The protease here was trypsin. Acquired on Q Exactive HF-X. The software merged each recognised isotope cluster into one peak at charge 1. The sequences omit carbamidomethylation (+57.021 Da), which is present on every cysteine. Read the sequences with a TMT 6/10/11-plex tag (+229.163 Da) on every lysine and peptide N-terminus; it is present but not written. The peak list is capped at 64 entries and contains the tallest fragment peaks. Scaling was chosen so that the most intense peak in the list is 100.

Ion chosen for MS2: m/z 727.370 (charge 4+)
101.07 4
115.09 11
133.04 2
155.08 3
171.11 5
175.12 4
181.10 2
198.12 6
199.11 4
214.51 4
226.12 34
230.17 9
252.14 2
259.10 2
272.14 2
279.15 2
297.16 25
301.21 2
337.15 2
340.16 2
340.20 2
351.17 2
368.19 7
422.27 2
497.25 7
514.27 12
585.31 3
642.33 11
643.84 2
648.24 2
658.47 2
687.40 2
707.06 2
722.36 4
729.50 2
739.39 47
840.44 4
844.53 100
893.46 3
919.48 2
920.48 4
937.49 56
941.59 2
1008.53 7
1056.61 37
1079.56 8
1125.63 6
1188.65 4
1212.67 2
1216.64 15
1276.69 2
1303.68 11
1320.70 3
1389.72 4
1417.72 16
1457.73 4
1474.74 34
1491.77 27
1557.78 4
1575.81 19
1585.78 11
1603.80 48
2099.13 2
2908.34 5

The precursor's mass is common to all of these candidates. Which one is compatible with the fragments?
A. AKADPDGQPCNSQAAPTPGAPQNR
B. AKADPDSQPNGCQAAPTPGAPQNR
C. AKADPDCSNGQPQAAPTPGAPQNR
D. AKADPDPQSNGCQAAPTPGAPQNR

C; AKADPDCSNGQPQAAPTPGAPQNR.

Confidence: 99%
Identified fragments: [(175.12, "y1"), (514.27, "y4"), (585.31, "y5"), (642.33, "y6"), (739.39, "y7"), (840.44, "y8"), (937.49, "y9"), (1008.53, "y10"), (1079.56, "y11"), (1603.80, "y16"), (301.21, "b1"), (658.47, "b2"), (729.50, "b3"), (844.53, "b4"), (941.59, "b5"), (1056.61, "b6"), (1216.64, "b7"), (1303.68, "b8"), (1417.72, "b9"), (1474.74, "b10"), (272.14, "y2-NH3"), (497.25, "y4-NH3"), (722.36, "y7-NH3"), (919.48, "y9-H2O"), (1585.78, "b11-NH3"), (1188.65, "a7"), (1389.72, "a9"), (155.08, "PG internal"), (171.11, "PT-CO internal"), (181.10, "PT-H2O internal"), (198.12, "QP-CO internal"), (199.11, "PT internal"), (226.12, "QP internal"), (259.10, "SNG internal"), (297.16, "PQA internal"), (340.16, "PQN internal"), (368.19, "PQAA internal"), (101.07, "imm Q"), (133.04, "imm C(cam)"), (230.17, "intact tag")]